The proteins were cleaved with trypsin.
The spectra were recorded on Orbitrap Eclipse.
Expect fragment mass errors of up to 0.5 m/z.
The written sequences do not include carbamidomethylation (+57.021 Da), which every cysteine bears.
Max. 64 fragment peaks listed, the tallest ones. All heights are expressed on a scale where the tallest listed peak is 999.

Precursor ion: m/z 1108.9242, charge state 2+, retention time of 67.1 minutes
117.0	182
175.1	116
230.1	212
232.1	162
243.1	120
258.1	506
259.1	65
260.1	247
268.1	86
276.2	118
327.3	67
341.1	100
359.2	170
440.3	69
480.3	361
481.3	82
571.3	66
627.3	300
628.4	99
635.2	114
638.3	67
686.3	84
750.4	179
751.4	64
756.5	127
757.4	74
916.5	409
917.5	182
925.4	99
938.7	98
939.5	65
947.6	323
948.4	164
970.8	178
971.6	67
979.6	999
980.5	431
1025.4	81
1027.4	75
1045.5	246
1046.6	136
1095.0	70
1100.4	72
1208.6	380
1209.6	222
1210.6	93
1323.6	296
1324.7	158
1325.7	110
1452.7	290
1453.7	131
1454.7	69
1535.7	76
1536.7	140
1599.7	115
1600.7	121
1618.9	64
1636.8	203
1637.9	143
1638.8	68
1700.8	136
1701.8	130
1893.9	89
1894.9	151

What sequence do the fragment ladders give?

The precursor at m/z 1108.9242, charge 2+, has a neutral mass of 2215.834 Da.

For the y series, read from the C-terminus and start from water plus a proton (19.018):
y1 175.1: +156.1 = R
y2 276.2: +101.1 = T
y4 480.3: +204.1 = a gap (could be F + G, or G + M(+15.99), in either order)
y5 627.3: +147.0 = F
y6 756.5: +129.2 = E
y7 916.5: +160.0 = C(+57.02)
y8 1045.5: +129.0 = E
y9 1208.6: +163.1 = Y
y10 1323.6: +115.0 = D
y11 1452.7: +129.1 = E
y12 1599.7: +147.0 = possibly F, or M(+15.99)
y13 1700.8: +101.1 = T
Between the last y ion and the whole peptide (MH+): 516.0 = residues not identified by this step

Together the steps give [gap 516.0]T[gap 147.0]EDYECEF[gap 204.1]TR, with each open stretch written as its mass.

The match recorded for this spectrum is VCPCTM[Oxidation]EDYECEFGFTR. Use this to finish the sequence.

516.0: VC[Carbamidomethyl]PC[Carbamidomethyl], 516.182 by calculation
147.0: M[Oxidation], 147.035 by calculation
204.1: GF, 204.090 by calculation
Whole peptide: calculated 2215.832 Da, measured 2215.834.

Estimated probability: 99%
Annotated peaks:
979.6: y(15)^2
258.1: y(2)-H2O
916.5: y(7)
1208.6: y(9)
480.3: y(4)
627.3: y(5)
1323.6: y(10)
1452.7: y(11)
260.1: b(2)
1045.5: y(8)
1209.6: y(9) M+1
917.5: y(7) M+1
232.1: a(2)
1324.7: y(10) M+1
1700.8: y(13)
1046.6: y(8) M+1
1453.7: y(11) M+1
1701.8: y(13) M+1
756.5: y(6)
1600.7: y(12) M+1
276.2: y(2)
175.1: y(1)
1599.7: y(12)
628.4: y(5) M+1
481.3: y(4) M+1
1027.4: y(8)-H2O
757.4: y(6) M+1